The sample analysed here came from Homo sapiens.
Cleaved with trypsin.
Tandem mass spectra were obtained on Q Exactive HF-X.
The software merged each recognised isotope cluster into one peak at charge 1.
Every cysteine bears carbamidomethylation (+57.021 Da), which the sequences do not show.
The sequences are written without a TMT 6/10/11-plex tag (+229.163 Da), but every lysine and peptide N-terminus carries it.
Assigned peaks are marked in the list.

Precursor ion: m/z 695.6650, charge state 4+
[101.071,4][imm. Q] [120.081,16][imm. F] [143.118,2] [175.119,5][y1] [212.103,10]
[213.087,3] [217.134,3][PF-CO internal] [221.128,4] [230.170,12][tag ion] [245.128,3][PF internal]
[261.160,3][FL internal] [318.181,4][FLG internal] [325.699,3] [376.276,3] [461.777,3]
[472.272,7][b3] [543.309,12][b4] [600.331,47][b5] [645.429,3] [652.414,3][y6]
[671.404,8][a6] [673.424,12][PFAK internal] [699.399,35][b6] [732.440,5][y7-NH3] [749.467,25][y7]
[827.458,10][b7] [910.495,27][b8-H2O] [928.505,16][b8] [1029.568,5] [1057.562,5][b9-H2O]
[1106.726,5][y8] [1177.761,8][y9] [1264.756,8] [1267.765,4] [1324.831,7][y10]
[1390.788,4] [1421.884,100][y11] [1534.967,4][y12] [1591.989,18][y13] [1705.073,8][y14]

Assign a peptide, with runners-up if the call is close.
- GANAGVQTFLGIPFAKPPLGPLR	confident

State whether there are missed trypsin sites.
It has none.